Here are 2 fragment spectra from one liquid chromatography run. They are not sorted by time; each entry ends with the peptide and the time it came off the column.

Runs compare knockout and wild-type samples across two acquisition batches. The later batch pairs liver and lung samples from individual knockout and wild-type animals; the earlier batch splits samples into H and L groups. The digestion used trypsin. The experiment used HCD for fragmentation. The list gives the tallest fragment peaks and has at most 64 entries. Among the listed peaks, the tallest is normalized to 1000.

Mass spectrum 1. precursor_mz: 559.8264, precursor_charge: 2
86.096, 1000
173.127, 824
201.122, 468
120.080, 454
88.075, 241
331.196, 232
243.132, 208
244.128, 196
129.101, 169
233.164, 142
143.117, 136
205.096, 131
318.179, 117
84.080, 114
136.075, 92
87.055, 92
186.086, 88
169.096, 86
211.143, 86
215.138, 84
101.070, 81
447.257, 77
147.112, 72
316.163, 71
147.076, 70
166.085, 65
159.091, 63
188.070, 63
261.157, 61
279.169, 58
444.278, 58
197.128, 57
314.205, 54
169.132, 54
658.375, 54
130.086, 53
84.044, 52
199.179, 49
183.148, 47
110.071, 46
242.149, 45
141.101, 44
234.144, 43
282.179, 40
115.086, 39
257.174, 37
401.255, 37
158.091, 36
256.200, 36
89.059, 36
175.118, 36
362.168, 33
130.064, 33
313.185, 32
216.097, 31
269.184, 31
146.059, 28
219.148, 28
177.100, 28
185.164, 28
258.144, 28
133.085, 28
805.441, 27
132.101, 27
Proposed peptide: SLLFVDIPSK
Posterior probability: 0.99
Not ruled out: none
Peak labels: 86.096 imm. L/I, 173.127 a2, 201.122 b2, 120.080 imm. F, 331.196 y3, 129.101 y1-H2O, 233.164 internal LF-CO, 84.080 imm. K-NH3, 211.143 internal IP, 147.112 y1, 261.157 internal LF, 444.278 y4, 314.205 b3, 658.375 y6, 130.086 y1-NH3, 183.148 internal IP-CO, 234.144 y2, 362.168 internal FVD, 313.185 y3-H2O, 805.441 y7
RT: 44.7 min

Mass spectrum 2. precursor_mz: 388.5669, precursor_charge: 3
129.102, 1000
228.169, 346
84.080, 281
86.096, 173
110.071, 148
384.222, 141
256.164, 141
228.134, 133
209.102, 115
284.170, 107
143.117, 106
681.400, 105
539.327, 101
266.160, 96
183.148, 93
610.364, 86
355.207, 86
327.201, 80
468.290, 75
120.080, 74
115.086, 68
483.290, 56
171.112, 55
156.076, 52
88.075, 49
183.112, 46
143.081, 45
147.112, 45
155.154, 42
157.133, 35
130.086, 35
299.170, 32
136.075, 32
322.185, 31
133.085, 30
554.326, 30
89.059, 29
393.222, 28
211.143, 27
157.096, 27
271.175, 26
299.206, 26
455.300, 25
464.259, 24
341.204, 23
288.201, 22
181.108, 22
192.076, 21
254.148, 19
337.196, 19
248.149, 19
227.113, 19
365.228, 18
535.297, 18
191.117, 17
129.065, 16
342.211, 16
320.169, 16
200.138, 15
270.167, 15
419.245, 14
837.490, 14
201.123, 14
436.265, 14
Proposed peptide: [Carbamidomethyl]-VVAGVAAALAHK
Posterior probability: 0.90
Not ruled out: none
Peak labels: 129.102 a1, 228.169 a2, 84.080 imm. K-NH3, 86.096 imm. L/I, 110.071 imm. H, 384.222 b4, 256.164 b2, 228.134 internal VAG, 209.102 internal AH, 284.170 y2, 143.117 internal VA-CO, 681.400 y7, 539.327 y5, 266.160 y2-H2O, 610.364 y6, 355.207 y3, 327.201 b3, 468.290 y4, 115.086 internal AA-CO, 483.290 b5, 171.112 internal VA, 143.081 internal AA, 147.112 y1, 130.086 y1-NH3, 299.170 internal AGVA, 322.185 internal LAH, 554.326 b6, 393.222 internal ALAH, 157.096 b1, 299.206 a3, 341.204 y7^2, 181.108 internal AH-CO, 337.196 y3-H2O, 129.065 internal AG, 270.167 y5^2, 419.245 y9^2, 837.490 y9
RT: 31.5 min